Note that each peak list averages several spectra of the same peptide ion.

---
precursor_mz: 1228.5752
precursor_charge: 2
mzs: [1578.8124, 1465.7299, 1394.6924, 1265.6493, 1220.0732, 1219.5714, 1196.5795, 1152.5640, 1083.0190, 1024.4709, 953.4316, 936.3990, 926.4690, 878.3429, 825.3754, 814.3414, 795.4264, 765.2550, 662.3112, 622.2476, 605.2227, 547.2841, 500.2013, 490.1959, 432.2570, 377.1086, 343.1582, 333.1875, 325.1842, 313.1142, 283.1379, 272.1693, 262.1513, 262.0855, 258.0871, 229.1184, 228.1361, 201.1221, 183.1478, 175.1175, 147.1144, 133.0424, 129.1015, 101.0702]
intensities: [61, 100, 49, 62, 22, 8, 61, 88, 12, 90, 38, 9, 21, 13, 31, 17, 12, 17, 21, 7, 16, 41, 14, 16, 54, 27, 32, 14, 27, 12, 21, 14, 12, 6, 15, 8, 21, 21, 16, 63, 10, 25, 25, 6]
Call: DLNM[Oxidation]DC[Carbamidomethyl]IIAEIKAQYDDVASR
Confidence: 99%
Alternatives: n/a
Formula: C102H166N28O38S2
Calculated monoisotopic mass: 2455.1359 Da
Protein match: Keratin, type II cuticular Hb5 (KRT85, P78386)
Organism: Homo sapiens
Order not shown by the fragments: D1-L2
Peaks accounted for: 101.0702 immonium Q, 133.0424 immonium C(cam), 175.1175 y1, 201.1221 a2, 228.1361 LN internal, 229.1184 b2, 262.0855 NM[Oxidation] internal, 262.1513 y2, 333.1875 y3, 343.1582 b3, 377.1086 NM[Oxidation]D internal, 432.2570 y4, 490.1959 b4, 547.2841 y5, 605.2227 b5, 662.3112 y6, 765.2550 b6, 814.3414 b7-CH4SO, 825.3754 y7, 878.3429 b7, 926.4690 y16^2, 936.3990 y8-NH3, 953.4316 y8, 1024.4709 y9, 1152.5640 y10, 1196.5795 precursor-CH4SO^2, 1219.5714 precursor-H2O^2, 1220.0732 precursor-NH3^2, 1265.6493 y11, 1394.6924 y12, 1465.7299 y13, 1578.8124 y14

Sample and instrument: The sample comes from Homo sapiens. For these spectra the fragmentation method was HCD.